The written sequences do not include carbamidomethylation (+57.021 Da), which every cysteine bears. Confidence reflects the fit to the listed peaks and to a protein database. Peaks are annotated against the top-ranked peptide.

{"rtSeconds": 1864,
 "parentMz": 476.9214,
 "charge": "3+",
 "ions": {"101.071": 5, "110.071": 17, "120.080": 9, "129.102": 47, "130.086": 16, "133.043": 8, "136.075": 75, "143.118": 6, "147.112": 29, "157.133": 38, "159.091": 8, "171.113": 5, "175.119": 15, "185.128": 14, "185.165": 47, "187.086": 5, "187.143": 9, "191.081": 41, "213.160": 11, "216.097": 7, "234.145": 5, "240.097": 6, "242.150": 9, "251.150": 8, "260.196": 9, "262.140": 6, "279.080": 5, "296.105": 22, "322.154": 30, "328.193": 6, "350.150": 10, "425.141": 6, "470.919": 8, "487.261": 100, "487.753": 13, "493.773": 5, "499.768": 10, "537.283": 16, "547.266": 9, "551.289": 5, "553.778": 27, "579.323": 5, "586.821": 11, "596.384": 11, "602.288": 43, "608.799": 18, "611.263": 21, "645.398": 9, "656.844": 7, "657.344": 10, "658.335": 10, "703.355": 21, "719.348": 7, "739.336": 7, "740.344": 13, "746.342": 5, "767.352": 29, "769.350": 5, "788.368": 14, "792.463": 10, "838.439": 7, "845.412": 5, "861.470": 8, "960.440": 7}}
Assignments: 147.112 y1 +K | 260.196 y2 +I | 645.398 y6 | 792.463 y7 +F | 493.773 y9 2+ +GH | 551.289 y10 2+ +D | 608.799 y11 2+ +D | 658.335 y12 2+ +V | 213.160 b2 +LV | 328.193 b3 +D | 129.102 y1-H2O | 130.086 y1-NH3 | 185.165 a2 | 470.919 precursor-H2O 3+ | 425.141 internal DDGH | 110.071 imm. H | 120.080 imm. F
Suggested sequence: LVDDGHFAADKIK
Est. probability: 99%
Modifications: none; Theoretical neutral mass: 1427.7409 Da; Precursor mass error: +1.0 ppm; Share of listed intensity explained: 26%; Residues the ladder does not order: G5-H6, A8-K11

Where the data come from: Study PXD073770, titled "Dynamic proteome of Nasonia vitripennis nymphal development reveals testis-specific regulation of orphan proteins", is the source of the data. Species sampled: Nasonia vitripennis. The peptides result from digestion with trypsin. Which instrument? Q Exactive HF.